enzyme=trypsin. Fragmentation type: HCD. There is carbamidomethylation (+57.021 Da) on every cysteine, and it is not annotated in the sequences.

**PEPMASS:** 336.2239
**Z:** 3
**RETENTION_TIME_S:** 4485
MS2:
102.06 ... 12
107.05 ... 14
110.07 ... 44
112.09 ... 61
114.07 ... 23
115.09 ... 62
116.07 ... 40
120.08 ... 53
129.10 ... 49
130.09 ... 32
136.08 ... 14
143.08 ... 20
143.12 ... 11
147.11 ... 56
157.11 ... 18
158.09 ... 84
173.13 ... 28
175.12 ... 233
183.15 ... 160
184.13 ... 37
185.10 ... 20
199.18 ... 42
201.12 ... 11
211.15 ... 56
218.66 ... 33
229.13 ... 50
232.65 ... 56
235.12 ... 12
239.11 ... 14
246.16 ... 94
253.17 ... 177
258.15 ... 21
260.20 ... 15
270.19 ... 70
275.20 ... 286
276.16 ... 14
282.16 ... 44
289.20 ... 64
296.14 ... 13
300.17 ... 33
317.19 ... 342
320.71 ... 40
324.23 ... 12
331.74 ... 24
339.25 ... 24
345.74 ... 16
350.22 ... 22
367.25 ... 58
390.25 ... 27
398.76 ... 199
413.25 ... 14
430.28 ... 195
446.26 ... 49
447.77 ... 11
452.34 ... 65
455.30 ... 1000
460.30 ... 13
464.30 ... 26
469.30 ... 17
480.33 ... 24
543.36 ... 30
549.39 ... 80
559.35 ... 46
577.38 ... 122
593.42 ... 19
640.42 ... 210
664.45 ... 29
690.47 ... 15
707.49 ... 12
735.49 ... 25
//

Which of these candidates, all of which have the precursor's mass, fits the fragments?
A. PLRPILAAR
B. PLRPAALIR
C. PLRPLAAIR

Option A. Matched b and y ions stand at 18 for A, 11 for B and 14 for C.

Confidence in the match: almost certain
Interpreted peaks: Imm-R-17 112.09, int AA-28 115.09, int AA 143.08, y1-18 157.11, y1-17 158.09, y1 175.12, a2 183.15, b3(2+) 184.13, b2 211.15, y2-17 229.13, b4(2+) 232.65, y2 246.16, int LR 270.19, b5(2+) 289.20, y3-17 300.17, y3 317.19, y6(2+) 320.71, int PIL 324.23, a3 339.25, b6(2+) 345.74, b3-17 350.22, b3 367.25, y7-17(2+) 390.25, y7(2+) 398.76, y4-17 413.25, y4 430.28, y8(2+) 455.30, b4 464.30, int LRPI 480.33, y5 543.36, a5 549.39, b5 577.38, y6 640.42, b6 690.47